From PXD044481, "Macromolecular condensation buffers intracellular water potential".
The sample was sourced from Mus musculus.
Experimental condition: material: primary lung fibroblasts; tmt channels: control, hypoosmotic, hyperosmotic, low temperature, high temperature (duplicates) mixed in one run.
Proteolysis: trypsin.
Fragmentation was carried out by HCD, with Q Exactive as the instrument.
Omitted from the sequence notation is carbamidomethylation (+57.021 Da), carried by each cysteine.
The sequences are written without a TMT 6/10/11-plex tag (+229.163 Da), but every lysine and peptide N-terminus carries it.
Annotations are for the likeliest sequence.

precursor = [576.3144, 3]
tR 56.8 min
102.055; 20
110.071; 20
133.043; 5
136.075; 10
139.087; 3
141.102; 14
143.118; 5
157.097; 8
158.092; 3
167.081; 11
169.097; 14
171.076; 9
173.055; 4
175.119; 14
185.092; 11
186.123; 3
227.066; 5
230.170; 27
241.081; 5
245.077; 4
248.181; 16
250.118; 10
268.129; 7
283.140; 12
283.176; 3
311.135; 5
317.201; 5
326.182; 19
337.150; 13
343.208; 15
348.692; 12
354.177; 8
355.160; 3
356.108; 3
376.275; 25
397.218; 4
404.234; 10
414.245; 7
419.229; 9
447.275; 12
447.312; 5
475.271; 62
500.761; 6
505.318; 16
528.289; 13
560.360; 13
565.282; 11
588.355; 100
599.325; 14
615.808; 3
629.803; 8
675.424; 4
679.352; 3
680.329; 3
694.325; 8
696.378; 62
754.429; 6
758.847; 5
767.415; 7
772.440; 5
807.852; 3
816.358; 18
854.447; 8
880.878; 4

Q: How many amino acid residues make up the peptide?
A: The peptide is 16 residues long.

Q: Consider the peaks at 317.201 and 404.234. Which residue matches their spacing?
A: Observed difference: 87.033. Matching residue: serine (S). Residue mass: 87.032.

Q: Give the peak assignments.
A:
175.119 → y_1
343.208 → y_3
414.245 → y_4
528.289 → y_5
599.325 → y_6
696.378 → y_7
348.692 → y_7^2
767.415 → y_8
854.447 → y_9
317.201 → b_1
404.234 → b_2
475.271 → b_3
588.355 → b_4
772.440 → b_6
158.092 → y_1-NH3
326.182 → y_3-NH3
397.218 → y_4-NH3
679.352 → y_7-NH3
754.429 → b_6-H2O
447.275 → a_3
560.360 → a_4
141.102 → internal AP-CO
157.097 → internal PS-CO
167.081 → internal PS-H2O
169.097 → internal AP
185.092 → internal PS
283.140 → internal PAN
354.177 → internal APAN
230.170 → tag ion

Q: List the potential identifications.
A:
- SSALPSTSAPANAPAR	99%